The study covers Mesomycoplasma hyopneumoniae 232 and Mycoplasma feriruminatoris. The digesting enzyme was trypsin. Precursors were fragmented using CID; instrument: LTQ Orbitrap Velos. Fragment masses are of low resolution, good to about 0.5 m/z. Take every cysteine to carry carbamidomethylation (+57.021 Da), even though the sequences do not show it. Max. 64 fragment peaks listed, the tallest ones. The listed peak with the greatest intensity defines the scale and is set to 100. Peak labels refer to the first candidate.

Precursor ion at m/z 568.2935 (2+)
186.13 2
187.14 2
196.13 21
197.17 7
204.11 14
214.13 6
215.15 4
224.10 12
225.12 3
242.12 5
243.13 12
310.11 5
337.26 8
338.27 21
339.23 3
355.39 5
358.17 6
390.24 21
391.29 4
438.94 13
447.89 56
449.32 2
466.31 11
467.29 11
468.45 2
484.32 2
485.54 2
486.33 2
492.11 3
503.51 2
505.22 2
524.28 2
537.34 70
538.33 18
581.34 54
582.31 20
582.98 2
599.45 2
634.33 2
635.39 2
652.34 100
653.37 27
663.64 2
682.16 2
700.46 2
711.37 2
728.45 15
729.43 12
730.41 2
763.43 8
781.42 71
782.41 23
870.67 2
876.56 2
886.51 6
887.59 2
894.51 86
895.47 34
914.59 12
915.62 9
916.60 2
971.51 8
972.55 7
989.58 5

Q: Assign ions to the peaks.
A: 204.11 y2+ +GK | 390.24 y3+ +W | 537.34 y4+ +F | 652.34 y5+ +D | 781.42 y6+ +E | 894.51 y7+ +L | 447.89 y7++ | 242.12 b2+ +QI | 355.39 b3+ +L | 484.32 b4+ +E | 186.13 y2-H2O+ | 634.33 y5-H2O+ | 635.39 y5-NH3+ | 763.43 y6-H2O+ | 876.56 y7-H2O+ | 438.94 y7-H2O++ | 224.10 b2-H2O+ | 337.26 b3-H2O+ | 338.27 b3-NH3+ | 466.31 b4-H2O+ | 581.34 b5-H2O+ | 728.45 b6-H2O+ | 971.51 b8-H2O+ | 214.13 a2+ | 538.33 y4+ M+1 | 653.37 y5+ M+1 | 782.41 y6+ M+1 | 895.47 y7+ M+1

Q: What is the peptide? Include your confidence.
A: QILEDFWGK, probability 0.99

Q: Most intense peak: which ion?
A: m/z 652.34 corresponds to y5+, i.e. the last 5 residues (DFWGK), charge 1+.

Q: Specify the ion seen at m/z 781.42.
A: The identity of the m/z 781.42 peak is y6+: the last 6 residues (EDFWGK), charge 1+.